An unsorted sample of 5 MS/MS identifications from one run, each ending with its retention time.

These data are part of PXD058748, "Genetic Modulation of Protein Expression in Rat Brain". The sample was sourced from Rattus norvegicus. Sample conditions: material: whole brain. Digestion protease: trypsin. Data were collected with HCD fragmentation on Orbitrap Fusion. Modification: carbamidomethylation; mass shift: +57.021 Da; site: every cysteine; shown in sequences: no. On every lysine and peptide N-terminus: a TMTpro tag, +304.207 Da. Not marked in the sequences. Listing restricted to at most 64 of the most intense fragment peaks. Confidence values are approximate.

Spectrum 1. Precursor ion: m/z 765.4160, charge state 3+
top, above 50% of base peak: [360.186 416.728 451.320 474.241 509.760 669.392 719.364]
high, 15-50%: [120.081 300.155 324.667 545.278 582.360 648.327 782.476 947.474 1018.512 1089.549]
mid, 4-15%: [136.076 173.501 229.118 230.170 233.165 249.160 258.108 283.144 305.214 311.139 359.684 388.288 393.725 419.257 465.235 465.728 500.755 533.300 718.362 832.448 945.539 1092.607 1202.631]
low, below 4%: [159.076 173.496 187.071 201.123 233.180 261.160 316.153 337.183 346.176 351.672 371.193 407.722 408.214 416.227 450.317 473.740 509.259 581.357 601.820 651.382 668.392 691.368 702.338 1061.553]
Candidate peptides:
1. NNDALDAALFYLSMK, 99%
Assigned peaks: 120.081 Imm-F, 136.076 Imm-Y, 159.076 internal DA-CO, 187.071 internal DA, 201.123 internal LS, 229.118 internal LD, 233.165 internal LF-CO, 258.108 internal DAA, 261.160 internal LF, 283.144 internal FY-CO, 300.155 internal DAL, 305.214 whole tag, 311.139 internal FY, 371.193 internal ALDA, 419.257 b1, 451.320 y1, 533.300 b2, 582.360 y2, 648.327 b3, 651.382 y3-H2O, 669.392 y3, 691.368 a4, 702.338 b4-NH3, 719.364 b4, 782.476 y4, 832.448 b5, 945.539 y5, 947.474 b6, 1018.512 b7, 1061.553 a8, 1089.549 b8, 1092.607 y6, 1202.631 b9
Recorded at 100.2 min

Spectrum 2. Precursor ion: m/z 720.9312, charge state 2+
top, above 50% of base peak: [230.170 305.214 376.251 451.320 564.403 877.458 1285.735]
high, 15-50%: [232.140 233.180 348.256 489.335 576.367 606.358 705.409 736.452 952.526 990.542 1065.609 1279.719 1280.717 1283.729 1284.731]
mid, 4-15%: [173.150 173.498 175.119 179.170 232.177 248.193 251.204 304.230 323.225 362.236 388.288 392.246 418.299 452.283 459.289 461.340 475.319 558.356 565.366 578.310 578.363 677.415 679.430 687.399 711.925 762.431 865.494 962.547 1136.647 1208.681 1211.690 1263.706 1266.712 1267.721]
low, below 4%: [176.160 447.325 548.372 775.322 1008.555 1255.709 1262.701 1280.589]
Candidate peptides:
1. ALSEGDLK, 99%
Assigned peaks: 305.214 whole tag, 348.256 a1, 376.251 b1, 451.320 y1, 461.340 a2, 489.335 b2, 548.372 a3, 558.356 b3-H2O, 564.403 y2, 576.367 b3, 677.415 a4, 679.430 y3, 687.399 b4-H2O, 705.409 b4, 711.925 p-H2O^2, 736.452 y4, 762.431 b5, 865.494 y5, 877.458 b6, 952.526 y6, 962.547 a7, 990.542 b7, 1065.609 y7
Recorded at 44.2 min

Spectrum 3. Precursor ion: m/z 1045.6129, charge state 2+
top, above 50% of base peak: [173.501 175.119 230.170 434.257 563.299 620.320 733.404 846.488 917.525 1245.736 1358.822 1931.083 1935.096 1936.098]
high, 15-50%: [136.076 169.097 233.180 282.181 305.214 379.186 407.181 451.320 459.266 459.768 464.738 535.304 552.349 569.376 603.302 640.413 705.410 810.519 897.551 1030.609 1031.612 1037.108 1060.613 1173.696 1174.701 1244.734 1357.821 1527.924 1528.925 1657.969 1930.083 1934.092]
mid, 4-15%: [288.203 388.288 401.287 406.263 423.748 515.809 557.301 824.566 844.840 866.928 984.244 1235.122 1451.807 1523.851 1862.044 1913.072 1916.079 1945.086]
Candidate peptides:
1. EEGILALYSGIAPALLR, 99%
Assigned peaks: 136.076 Imm-Y, 169.097 internal AP, 175.119 y1, 282.181 internal IAP, 288.203 y2, 305.214 whole tag, 401.287 y3, 406.263 a1, 434.257 b1, 535.304 a2, 552.349 y5-NH3, 563.299 b2, 569.376 y5, 620.320 b3, 640.413 y6, 705.410 a4, 733.404 b4, 810.519 y8, 846.488 b5, 897.551 y9, 917.525 b6, 1030.609 b7, 1037.108 p-NH3^2, 1060.613 y10, 1173.696 y11, 1174.701 y11 iso1, 1244.734 y12, 1357.821 y13, 1527.924 y15
Recorded at 100.2 min

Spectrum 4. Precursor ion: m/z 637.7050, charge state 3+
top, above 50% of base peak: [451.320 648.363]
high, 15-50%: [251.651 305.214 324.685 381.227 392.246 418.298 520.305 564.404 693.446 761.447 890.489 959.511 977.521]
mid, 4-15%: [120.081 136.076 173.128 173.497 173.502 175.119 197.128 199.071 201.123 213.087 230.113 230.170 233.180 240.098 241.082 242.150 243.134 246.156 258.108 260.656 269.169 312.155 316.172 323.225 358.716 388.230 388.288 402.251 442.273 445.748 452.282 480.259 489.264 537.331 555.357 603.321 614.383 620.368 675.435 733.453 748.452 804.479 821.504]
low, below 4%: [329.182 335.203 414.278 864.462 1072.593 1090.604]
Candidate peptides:
1. SQQLESLQEIK, 99%
Assigned peaks: 173.128 internal SL-CO, 201.123 internal SL, 230.113 internal QE-CO, 240.098 internal QE-H2O, 242.150 internal QL, 243.134 internal LE, 258.108 internal QE, 305.214 whole tag, 329.182 internal SLQ, 392.246 b1, 402.251 y4-H2O^2, 451.320 y1, 520.305 b2, 564.404 y2, 620.368 a3, 648.363 b3, 675.435 y3-H2O, 693.446 y3, 733.453 a4, 761.447 b4, 804.479 y4-NH3, 821.504 y4, 890.489 b5, 959.511 b6-H2O, 977.521 b6, 1072.593 b7-H2O, 1090.604 b7
Recorded at 64.6 min

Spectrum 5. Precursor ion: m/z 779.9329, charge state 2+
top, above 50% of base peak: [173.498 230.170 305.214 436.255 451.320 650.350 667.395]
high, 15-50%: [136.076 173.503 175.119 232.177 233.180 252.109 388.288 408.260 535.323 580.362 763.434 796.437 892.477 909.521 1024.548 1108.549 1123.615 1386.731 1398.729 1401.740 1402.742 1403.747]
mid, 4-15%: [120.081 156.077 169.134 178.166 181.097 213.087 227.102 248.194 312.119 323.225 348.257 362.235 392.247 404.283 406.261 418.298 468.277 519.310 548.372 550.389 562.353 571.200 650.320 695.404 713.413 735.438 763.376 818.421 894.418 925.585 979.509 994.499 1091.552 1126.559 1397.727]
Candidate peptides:
1. MVDLESEK, 99%
Assigned peaks: 305.214 whole tag, 408.260 a1, 436.255 b1, 451.320 y1, 535.323 b2, 562.353 y2-H2O, 580.362 y2, 650.350 b3, 667.395 y3, 735.438 a4, 763.434 b4, 796.437 y4, 892.477 b5, 909.521 y5, 979.509 b6, 1024.548 y6, 1108.549 b7, 1123.615 y7
Recorded at 54.2 min